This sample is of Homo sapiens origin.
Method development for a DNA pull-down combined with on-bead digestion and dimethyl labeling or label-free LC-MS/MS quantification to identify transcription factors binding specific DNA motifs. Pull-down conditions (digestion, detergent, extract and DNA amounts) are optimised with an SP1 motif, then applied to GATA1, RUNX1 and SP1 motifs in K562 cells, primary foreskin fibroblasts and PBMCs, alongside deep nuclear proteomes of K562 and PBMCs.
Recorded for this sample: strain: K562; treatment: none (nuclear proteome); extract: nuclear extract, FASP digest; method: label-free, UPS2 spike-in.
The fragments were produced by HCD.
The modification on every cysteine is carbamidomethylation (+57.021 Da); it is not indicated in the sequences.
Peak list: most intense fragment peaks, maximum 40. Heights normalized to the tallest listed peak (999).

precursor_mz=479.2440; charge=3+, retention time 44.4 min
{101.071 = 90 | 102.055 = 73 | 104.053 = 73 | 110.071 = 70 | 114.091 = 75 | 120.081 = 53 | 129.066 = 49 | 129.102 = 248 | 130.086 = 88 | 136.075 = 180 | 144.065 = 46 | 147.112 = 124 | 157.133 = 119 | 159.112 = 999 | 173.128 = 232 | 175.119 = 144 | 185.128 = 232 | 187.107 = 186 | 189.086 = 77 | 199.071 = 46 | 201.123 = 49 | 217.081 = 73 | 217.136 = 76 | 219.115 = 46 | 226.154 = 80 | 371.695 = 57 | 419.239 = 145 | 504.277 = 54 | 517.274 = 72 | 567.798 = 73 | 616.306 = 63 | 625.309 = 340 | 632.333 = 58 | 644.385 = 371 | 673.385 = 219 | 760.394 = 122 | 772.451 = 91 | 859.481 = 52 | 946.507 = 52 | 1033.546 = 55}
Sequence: SVDTSSSQPKPFR
Probability: 0.99
Modified residues: none
Calculated monoisotopic mass: 1434.7103 Da
Error: -0.1 ppm
Explained intensity: 57%
Cleavages seen: 9 of 12
Order taken from the database: S1-V2, P9-K10, P11-F12
Explained peaks: [(101.07, "imm Q"), (120.08, "imm F"), (159.11, "a2"), (175.12, "y1"), (187.11, "b2"), (189.09, "internal-TS"), (199.07, "internal-DT-H2O"), (217.08, "internal-DT"), (226.15, "internal-PK"), (419.24, "y3"), (517.27, "y9^2"), (567.80, "y10^2"), (616.31, "y11-H2O^2"), (625.31, "y11^2"), (644.39, "y5"), (772.45, "y6"), (859.48, "y7"), (946.51, "y8"), (1033.55, "y9")]